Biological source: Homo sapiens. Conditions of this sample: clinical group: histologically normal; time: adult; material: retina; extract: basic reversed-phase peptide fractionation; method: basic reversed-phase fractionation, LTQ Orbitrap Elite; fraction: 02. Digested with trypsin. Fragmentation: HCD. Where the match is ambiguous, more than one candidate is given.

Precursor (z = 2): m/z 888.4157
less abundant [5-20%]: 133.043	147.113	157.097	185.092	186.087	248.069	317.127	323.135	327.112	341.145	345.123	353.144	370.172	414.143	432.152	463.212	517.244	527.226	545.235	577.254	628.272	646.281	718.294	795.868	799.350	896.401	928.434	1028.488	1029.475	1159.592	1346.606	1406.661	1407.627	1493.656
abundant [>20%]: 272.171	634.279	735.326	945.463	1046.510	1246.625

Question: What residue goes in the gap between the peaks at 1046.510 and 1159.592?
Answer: Observed difference: 113.082. Matching residue: leucine or isoleucine (L/I). Residue mass: 113.084.

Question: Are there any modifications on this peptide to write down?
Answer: Yes, modified as follows: carbamidomethylation on C5.

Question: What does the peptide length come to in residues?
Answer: 17 residues in total.

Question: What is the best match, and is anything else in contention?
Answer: ANPSC[+57.0215]SITPITGNNSDK - firm, 99%

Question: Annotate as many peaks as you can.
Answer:
y9+	945.463
y10+	1046.510
y7+	735.326
y12+	1246.625
y6+	634.279
internal PSC[+57.0215]-H2O	327.112
internal PSC[+57.0215]	345.123
internal PSC[+57.0215]S	432.152
y11+	1159.592
b2+	186.087
internal PS	185.092
y13+	1406.661
y5+	577.254
y7-NH3+	718.294
y4+	463.212
b4-NH3+	353.144
internal PS-CO	157.097
y10-NH3+	1029.475
internal PSC[+57.0215]SIT	646.281
y15++	795.868
internal PSC[+57.0215]SI	545.235
internal SC[+57.0215]	248.069
imm. C(cam)	133.043
b4+	370.172
y1+	147.113

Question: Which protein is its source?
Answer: Zinc finger protein 385B (ZNF385B, Q569K4), residues 206 to 222.